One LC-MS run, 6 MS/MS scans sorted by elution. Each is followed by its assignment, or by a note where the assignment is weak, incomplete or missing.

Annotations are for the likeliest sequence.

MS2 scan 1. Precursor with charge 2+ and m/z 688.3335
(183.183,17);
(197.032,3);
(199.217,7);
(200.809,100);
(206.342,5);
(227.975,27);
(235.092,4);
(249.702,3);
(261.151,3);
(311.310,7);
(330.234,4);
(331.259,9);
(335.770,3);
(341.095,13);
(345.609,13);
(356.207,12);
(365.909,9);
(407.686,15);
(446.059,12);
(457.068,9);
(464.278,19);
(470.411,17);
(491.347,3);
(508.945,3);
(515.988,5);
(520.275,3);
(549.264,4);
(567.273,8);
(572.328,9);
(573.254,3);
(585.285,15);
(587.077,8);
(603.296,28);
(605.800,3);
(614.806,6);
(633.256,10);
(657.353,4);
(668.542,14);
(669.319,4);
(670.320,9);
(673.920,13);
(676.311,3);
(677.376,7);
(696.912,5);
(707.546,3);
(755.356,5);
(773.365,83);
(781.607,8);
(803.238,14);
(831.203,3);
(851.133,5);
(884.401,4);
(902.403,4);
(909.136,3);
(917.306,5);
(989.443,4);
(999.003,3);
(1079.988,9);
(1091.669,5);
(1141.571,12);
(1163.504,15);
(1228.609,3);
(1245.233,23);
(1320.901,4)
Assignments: 235.092 = y2; 676.311 = y6; 773.365 = y7; 902.403 = y8; 989.443 = y9; 1163.504 = y11; 603.296 = b6; 1141.571 = b11; 1228.609 = b12; 614.806 = b12²⁺; 755.356 = y7-H2O; 884.401 = y8-H2O; 573.254 = y11-H2O²⁺; 585.285 = b6-H2O; 605.800 = b12-H2O²⁺
Peptide: LVSSSEPPKSESE
Reliability: confident
Competing matches: none
Bond coverage: 7 of 12
Measured neutral mass: 1374.652 Da

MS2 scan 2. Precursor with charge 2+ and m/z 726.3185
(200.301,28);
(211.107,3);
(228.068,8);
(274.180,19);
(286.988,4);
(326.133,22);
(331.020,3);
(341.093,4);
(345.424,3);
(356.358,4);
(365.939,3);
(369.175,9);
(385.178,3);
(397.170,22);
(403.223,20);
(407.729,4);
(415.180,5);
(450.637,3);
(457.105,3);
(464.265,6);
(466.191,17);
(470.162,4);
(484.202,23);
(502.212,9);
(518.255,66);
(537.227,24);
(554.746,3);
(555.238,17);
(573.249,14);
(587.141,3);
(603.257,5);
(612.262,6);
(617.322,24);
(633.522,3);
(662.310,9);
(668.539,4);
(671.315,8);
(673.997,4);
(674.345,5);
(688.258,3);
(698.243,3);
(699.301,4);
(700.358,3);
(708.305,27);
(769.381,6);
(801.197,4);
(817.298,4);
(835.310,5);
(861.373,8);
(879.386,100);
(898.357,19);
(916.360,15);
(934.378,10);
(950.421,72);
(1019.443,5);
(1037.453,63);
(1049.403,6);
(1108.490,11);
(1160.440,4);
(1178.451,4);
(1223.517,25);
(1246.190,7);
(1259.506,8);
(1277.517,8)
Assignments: 518.255 = y4; 617.322 = y5; 879.386 = y7; 950.421 = y8; 1037.453 = y9; 1108.490 = y10; 554.746 = y10²⁺; 1223.517 = y11; 612.262 = y11²⁺; 415.180 = b4; 502.212 = b5; 573.249 = b6; 835.310 = b8; 934.378 = b9; 1049.403 = b10; 1178.451 = b11; 1277.517 = b12; 700.358 = y6-H2O; 861.373 = y7-H2O; 1019.443 = y9-H2O; 603.257 = y11-H2O²⁺; 211.107 = b2-H2O; 326.133 = b3-H2O; 397.170 = b4-H2O; 484.202 = b5-H2O; 555.238 = b6-H2O; 817.298 = b8-H2O; 916.360 = b9-H2O; 1160.440 = b11-H2O; 1259.506 = b12-H2O
Peptide: EVDASAC[+58.0055]TVN[+0.9840]EVR
Reliability: fairly confident
Competing matches: none
Measured neutral mass: 1450.622 Da

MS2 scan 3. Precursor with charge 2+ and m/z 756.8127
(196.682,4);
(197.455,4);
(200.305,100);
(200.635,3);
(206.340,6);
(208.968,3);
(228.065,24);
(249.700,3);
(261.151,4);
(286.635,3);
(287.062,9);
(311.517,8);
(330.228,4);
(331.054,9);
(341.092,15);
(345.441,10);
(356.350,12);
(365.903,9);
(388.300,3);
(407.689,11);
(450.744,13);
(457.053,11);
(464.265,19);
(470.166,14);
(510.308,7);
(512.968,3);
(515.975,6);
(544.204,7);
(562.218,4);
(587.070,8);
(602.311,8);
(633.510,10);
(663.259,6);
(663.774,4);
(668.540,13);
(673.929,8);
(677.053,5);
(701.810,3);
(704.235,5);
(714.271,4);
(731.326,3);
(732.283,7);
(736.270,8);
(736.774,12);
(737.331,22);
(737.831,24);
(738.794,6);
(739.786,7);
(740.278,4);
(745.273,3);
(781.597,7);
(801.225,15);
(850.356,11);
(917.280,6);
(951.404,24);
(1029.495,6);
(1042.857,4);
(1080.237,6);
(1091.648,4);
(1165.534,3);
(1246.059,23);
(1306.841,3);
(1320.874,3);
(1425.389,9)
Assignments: 602.311 = y6; 850.356 = y8; 951.404 = y9; 1165.534 = y11; 663.774 = y12²⁺; 562.218 = b5; 663.259 = b6; 544.204 = b5-H2O; 732.283 = b7-H2O
Peptide: DAC[+58.0055]TLTSC[+58.0055]PTEAGK
Reliability: leaning
Competing matches: none
Measured neutral mass: 1511.611 Da

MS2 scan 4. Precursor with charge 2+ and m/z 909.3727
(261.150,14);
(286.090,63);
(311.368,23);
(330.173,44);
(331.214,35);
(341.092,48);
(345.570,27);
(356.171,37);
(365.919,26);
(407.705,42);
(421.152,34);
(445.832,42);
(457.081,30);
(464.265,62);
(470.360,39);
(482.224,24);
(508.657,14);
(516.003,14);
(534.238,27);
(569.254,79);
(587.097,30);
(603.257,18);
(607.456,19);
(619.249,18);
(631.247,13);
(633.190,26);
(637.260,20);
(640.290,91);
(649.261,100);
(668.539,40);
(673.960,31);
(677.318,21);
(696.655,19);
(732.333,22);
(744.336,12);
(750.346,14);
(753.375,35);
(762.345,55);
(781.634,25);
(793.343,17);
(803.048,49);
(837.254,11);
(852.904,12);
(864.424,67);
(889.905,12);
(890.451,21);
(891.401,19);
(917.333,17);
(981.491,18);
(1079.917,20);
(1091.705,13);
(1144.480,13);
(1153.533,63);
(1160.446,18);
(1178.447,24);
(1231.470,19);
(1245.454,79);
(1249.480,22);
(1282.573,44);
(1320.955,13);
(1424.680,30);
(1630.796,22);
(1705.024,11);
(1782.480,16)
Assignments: 482.224 = y4; 569.254 = y5; 640.290 = y6; 753.375 = y7; 981.491 = y9; 1153.533 = y11; 1282.573 = y12; 793.343 = y15²⁺; 837.254 = b8; 1178.447 = b11; 1249.480 = b12; 1160.446 = b11-H2O; 1231.470 = b12-H2O
Peptide: C[+58.0055]ASSEQ[+0.9840]GDN[+0.9840]LLASYGDK
Reliability: fairly confident
Competing matches: none
Measured neutral mass: 1816.731 Da

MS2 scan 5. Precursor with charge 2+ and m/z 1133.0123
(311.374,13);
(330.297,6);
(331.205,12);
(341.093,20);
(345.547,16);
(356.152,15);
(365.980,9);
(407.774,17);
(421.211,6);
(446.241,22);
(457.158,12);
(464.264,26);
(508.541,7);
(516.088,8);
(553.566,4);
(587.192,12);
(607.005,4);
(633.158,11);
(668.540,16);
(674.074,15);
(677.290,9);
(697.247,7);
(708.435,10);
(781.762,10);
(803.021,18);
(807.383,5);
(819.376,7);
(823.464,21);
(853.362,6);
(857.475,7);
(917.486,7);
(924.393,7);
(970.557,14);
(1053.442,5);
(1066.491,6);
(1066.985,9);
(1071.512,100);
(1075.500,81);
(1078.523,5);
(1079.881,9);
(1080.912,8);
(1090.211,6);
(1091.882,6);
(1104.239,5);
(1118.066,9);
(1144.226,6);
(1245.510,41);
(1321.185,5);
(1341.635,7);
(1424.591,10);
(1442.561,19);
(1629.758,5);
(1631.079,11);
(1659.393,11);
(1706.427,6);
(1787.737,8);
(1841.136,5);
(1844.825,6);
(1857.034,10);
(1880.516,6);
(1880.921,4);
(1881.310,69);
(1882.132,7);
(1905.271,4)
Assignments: 421.211 = y3; 853.362 = y7; 924.393 = y8; 1053.442 = y9; 1442.561 = y12; 1075.500 = y18²⁺; 708.435 = b6; 823.464 = b7; 1341.635 = b11; 1844.825 = b16; 1066.491 = y18-H2O²⁺; 1066.985 = y18-NH3²⁺; 464.264 = b4-H2O
Peptide: DIRPILDC[+58.0055]VQ[+0.9840]EASETDC[+58.0055]LK
Reliability: fairly confident
Competing matches: none
Measured neutral mass: 2264.010 Da

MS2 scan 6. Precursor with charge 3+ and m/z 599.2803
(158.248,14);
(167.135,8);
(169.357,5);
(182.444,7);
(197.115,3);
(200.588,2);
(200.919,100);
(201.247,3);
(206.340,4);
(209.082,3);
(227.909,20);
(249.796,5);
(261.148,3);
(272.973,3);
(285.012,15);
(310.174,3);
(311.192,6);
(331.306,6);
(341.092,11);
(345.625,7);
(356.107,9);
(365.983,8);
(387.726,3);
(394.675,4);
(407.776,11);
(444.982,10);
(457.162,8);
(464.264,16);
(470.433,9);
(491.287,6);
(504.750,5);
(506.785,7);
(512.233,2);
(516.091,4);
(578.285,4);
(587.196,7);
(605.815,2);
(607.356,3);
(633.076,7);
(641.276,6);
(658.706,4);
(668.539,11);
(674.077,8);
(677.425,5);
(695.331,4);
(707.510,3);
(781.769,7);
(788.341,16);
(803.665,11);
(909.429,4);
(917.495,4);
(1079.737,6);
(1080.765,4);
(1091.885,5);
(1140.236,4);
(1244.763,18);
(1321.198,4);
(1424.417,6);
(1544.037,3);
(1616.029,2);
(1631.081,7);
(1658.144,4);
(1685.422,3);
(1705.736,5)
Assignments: 310.174 = y2; 512.233 = y4; 641.276 = y5; 788.341 = y6; 394.675 = y6²⁺; 909.429 = b7; 504.750 = b8²⁺; 578.285 = b9²⁺
Peptide: FKDIFEEVFQ(deam)SDYK
Reliability: tentative
Competing matches: none
Measured neutral mass: 1794.819 Da

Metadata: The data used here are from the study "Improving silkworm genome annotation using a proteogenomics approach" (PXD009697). Sample source (organism): Bombyx mori. Proteolysis: trypsin. Instrument for these spectra: LTQ Orbitrap.